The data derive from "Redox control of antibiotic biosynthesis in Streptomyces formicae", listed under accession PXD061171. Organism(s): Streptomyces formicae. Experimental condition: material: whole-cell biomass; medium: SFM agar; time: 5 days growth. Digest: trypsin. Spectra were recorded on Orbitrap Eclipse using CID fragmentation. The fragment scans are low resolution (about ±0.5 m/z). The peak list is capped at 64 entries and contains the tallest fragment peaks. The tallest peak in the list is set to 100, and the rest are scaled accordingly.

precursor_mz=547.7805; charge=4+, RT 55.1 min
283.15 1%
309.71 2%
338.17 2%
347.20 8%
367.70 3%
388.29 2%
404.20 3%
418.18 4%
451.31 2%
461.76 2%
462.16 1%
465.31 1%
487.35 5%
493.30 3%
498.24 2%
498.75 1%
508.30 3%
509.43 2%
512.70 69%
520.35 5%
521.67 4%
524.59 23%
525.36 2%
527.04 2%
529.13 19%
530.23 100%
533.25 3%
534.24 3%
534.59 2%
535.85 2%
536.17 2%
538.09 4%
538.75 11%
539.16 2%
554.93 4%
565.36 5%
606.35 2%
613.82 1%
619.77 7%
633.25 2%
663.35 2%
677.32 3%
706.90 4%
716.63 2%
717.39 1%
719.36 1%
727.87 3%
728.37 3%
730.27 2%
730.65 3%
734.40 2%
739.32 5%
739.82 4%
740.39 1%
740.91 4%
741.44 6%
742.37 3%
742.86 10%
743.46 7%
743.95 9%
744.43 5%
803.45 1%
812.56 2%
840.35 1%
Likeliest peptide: (tmtpro)-TAEGATDEWTEQGK(tmtpro)G
Posterior probability: 90%
Chemical formula: C81[13C]14H148N20[15N]4O34; Theoretical neutral mass: 2187.0941 Da; Share of listed intensity explained: 5%; Species: Streptomyces formicae; Order taken from the database: T1-A5, D7-E11, K14-G15
Peak annotations:
- 347.20: y4^2
- 508.30: y2
- 565.36: y3
- 677.32: y9^2
- 727.87: y10^2